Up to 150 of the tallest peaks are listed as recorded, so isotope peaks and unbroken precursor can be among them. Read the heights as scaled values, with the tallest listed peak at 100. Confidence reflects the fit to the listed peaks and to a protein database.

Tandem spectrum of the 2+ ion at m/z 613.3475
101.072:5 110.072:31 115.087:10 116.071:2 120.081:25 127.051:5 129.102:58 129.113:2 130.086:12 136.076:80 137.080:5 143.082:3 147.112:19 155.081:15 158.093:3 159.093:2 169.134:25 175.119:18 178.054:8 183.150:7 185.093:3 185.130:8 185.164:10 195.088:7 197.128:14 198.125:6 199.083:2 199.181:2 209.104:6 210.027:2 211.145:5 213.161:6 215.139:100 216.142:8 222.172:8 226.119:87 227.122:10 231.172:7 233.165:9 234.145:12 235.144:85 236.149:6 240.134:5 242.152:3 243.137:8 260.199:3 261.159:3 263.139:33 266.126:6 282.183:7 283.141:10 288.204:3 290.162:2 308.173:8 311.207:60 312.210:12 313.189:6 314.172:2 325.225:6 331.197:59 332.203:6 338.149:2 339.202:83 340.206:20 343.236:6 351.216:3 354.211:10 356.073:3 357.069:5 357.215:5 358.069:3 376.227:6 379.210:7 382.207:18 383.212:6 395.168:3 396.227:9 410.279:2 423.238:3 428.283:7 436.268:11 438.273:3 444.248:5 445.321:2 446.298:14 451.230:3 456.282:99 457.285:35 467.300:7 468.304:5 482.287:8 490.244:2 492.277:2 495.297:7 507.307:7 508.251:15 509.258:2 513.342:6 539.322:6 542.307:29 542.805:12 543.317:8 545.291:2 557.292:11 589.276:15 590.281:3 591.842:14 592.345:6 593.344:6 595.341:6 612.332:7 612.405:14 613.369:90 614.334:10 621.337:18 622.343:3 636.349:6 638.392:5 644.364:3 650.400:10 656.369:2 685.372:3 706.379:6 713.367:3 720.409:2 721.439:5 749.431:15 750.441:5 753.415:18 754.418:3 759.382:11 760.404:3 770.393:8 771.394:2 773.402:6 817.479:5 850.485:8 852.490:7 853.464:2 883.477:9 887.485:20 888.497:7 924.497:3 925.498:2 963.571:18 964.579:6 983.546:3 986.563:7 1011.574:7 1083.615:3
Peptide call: [Carbamyl]-VPVKDVVDPSK 90%
Mods: carbamylation on the N-terminus | Calculated mass: 1224.6714 Da | Precursor error: +7.4 ppm | Bond coverage: 9 of 10 | Protein match: Filamin-B (FLNB, O75369) | Neutral mass: 1224.680 Da
Peak labels: 115.087 -> a1; 129.102 -> y1-H2O; 130.086 -> y1-NH3; 143.082 -> b1; 147.112 -> y1; 234.145 -> y2; 240.134 -> b2; 311.207 -> a3; 312.210 -> a3 M+1; 313.189 -> y3-H2O; 314.172 -> y3-NH3; 325.225 -> internal-PVK; 331.197 -> y3; 332.203 -> y3 M+1; 339.202 -> b3; 340.206 -> b3 M+1; 444.248 -> y8^2; 467.300 -> b4; 539.322 -> internal-PVKDV; 542.307 -> y10^2; 542.805 -> y10^2 M+1; 545.291 -> y5; 638.392 -> internal-PVKDVV; 644.364 -> y6; 759.382 -> y7; 887.485 -> y8; 986.563 -> y9; 1083.615 -> y10

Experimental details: Origin (species): Homo sapiens. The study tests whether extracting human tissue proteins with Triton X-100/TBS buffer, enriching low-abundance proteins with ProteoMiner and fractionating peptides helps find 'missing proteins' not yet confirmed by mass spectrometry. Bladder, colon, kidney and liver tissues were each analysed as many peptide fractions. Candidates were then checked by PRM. The proteins had been digested by trypsin. Fragmentation was done with HCD.